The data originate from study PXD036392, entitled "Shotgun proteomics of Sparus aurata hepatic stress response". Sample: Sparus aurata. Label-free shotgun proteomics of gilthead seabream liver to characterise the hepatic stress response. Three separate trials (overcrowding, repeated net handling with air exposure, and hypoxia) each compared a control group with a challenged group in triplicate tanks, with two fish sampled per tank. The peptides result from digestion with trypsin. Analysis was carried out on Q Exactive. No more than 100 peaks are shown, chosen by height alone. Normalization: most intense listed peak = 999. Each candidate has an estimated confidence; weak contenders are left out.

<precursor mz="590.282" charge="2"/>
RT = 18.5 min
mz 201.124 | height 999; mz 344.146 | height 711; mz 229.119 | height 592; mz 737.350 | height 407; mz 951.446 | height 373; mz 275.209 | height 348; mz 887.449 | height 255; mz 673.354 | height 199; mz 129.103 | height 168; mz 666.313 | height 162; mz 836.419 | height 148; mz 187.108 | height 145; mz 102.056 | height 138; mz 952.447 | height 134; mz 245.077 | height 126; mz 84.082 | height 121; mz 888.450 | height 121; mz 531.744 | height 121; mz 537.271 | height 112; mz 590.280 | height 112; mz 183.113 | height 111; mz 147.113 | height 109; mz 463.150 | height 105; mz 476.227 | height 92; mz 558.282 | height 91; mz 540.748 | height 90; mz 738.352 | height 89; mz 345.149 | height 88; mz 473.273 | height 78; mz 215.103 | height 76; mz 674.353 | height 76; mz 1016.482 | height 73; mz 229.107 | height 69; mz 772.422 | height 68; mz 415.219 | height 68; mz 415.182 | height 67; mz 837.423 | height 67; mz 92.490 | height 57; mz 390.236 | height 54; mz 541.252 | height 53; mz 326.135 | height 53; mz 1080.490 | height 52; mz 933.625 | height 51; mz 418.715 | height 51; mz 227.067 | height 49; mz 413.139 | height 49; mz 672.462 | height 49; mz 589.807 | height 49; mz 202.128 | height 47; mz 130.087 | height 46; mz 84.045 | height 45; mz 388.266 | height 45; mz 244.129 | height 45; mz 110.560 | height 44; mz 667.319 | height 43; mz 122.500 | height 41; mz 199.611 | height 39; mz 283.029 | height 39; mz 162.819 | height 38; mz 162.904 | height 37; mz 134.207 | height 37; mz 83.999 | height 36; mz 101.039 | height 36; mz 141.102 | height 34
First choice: VEDVAEM(+15.99)DKK, 99%
Monoisotopic mass: 1178.5489 Da
Explained intensity: 88%
Cleavages seen: 9 of 9
Protein match: Alpha-1,4 glucan phosphorylase (PYGL, A0A671WE08)
Protein's organism: Sparus aurata
Measured neutral mass: 1178.549 Da
Residues whose order the peaks leave open: none
Peak identities:
- 147.11: y1
- 275.21: y2
- 390.24: y3
- 537.27: y4
- 666.31: y5
- 737.35: y6
- 836.42: y7
- 418.72: y7 2+
- 951.45: y8
- 476.23: y8 2+
- 1080.49: y9
- 540.75: y9 2+
- 229.12: b2
- 344.15: b3
- 129.10: y1-H2O
- 130.09: y1-NH3
- 473.27: y4-CH4SO
- 673.35: y6-CH4SO
- 772.42: y7-CH4SO
- 887.45: y8-CH4SO
- 531.74: y9-H2O 2+
- 326.14: b3-H2O
- 201.12: a2
- 558.28: precursor-CH4SO 2+
- 590.28: precursor 2+
- 187.11: internal DV-CO
- 215.10: internal DV
- 227.07: internal ED-H2O
- 244.13: internal DK
- 245.08: internal ED
- 415.18: internal EDVA
- 463.15: internal AEM(+15.99)D
- 84.05: immonium E-H2O
- 84.08: immonium K-NH3
- 102.06: immonium E
- 202.13: a2 M+1
- 345.15: b3 M+1
- 541.25: y9 2+ M+1
- 667.32: y5 M+1
- 674.35: y6-CH4SO M+1
- 738.35: y6 M+1
- 837.42: y7 M+1
- 888.45: y8-CH4SO M+1
- 952.45: y8 M+1